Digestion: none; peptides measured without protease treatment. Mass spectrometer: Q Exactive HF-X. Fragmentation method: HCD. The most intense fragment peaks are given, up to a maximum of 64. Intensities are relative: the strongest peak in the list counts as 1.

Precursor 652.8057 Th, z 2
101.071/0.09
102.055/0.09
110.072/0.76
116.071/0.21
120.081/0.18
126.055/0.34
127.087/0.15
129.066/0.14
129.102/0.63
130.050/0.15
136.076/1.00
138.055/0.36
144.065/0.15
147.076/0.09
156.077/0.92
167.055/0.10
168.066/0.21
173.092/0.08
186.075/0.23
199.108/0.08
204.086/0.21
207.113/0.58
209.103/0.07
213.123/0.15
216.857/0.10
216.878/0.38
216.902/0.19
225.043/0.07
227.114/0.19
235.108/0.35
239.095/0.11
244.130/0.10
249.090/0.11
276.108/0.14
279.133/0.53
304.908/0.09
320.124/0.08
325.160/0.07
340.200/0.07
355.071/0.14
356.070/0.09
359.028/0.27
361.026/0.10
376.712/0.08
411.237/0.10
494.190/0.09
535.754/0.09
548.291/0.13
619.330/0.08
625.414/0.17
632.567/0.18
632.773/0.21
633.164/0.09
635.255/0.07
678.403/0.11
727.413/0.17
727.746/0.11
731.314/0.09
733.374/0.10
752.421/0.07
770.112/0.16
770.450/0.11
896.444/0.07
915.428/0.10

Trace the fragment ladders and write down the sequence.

Precursor: m/z 652.8057; charge: 2+; neutral mass: 1303.597 Da.

In the y series, reading runs from the C-terminus and begins at water plus a proton (19.018):
y1 156.077: +137.059 = H
y2 227.114: +71.037 = A
y3 340.200: +113.086 = L/I
y4 411.237: +71.037 = A
y5 548.291: +137.054 = H
y6 619.330: +71.039 = A
y7 733.374: +114.044 = N
y8 896.444: +163.070 = Y
Step from the final y ion to the whole peptide (MH+): 408.16 = a stretch that the mass alone does not identify

These singly charged ions give only part of the sequence: {408.16}YNAHALAH. L stands for leucine or isoleucine, which have the same mass.

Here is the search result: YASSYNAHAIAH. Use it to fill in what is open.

- YASS: calculated 408.164, observed 408.16
Whole peptide: calculated 1303.595 Da, measured 1303.597.

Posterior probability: 99%
Annotation:
imm H 110.072
imm Y 136.076
y1 156.077
a2 207.113
y2-H2O 209.103
y2 227.114
b2 235.108
y3 340.200
y4 411.237
y10^2+ 535.754
y5 548.291
y6 619.330
y7 733.374
y8 896.444